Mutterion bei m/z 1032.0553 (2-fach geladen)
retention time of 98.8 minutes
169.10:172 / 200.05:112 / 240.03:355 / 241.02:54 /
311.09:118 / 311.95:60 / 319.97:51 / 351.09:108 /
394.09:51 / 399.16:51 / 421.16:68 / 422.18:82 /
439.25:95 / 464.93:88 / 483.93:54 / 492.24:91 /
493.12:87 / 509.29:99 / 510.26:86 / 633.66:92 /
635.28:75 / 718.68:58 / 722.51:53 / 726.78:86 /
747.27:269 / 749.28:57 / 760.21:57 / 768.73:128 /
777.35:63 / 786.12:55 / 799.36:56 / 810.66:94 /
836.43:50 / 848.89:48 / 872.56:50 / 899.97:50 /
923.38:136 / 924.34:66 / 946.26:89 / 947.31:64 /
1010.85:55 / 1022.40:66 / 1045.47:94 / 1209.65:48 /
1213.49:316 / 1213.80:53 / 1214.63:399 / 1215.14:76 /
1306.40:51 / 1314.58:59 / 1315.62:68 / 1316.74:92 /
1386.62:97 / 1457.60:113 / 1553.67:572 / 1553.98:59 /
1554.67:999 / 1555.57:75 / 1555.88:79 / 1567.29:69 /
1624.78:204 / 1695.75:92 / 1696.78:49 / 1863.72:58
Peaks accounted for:
200.05 → b2
351.09 → b4-17
421.16 → b5-18
422.18 → b5-17
439.25 → b5
492.24 → b6-18
747.27 → y7
749.28 → b9
777.35 → y16^2
923.38 → y20-18^2
946.26 → y9
1045.47 → y10
1213.49 → y12
1314.58 → y13
1316.74 → b15
1553.67 → y16
1624.78 → y17
1695.75 → y18
1696.78 → y18 13C
1863.72 → y20
Potential peptides: {"AQPAAAPAATPAVAQPFALSGR": "very likely"}
Modified residues: none
Formula: C92H147N27O27
Calculated mass: 2062.0960 Da
Matched intensity: 36%
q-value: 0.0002

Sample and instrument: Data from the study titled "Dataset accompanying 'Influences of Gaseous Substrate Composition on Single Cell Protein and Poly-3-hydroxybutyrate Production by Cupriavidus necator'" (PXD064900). Sampled organism(s): Cupriavidus necator H16. The sample: strain: H16 (ATCC 17699); material: cell pellet; medium: defined minimal medium DSM 55 modified. Peptides were generated by digestion with trypsin. Instrument for these spectra: Orbitrap Fusion Lumos. MS2 resolution: low (0.5 m/z tolerance).